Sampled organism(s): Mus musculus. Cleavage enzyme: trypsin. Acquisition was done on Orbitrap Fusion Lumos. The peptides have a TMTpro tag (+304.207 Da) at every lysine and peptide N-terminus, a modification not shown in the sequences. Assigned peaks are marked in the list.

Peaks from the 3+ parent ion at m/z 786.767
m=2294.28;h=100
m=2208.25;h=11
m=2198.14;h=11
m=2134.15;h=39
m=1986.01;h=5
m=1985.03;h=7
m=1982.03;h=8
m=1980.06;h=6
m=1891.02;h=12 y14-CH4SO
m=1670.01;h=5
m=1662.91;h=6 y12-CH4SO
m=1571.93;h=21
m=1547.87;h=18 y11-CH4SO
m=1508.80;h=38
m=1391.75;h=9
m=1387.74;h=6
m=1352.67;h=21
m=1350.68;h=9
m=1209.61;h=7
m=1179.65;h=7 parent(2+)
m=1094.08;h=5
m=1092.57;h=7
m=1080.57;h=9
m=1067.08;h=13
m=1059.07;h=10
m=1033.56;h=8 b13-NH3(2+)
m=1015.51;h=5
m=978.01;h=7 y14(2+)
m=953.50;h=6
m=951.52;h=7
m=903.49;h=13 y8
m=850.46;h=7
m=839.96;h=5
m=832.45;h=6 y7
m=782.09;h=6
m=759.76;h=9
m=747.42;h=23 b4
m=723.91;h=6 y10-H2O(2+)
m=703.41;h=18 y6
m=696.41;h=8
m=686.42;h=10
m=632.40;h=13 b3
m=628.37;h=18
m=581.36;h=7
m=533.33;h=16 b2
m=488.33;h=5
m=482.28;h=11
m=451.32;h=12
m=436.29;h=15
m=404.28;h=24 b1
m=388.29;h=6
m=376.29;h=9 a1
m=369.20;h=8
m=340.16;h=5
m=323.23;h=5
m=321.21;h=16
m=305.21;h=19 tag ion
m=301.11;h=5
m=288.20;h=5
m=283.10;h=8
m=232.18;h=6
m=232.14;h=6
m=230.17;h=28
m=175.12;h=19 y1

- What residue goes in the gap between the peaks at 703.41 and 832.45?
  The gap equals 129.04 and corresponds to glutamate (E), which has a residue mass of 129.04.

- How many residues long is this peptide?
  Peptide length = 15 residues.

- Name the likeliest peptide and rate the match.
  VEVDM(+15.99)EKAESLQVTR 0.99

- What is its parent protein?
  Vesicle-fusing ATPase (Nsf, P46460), residues 463 to 477.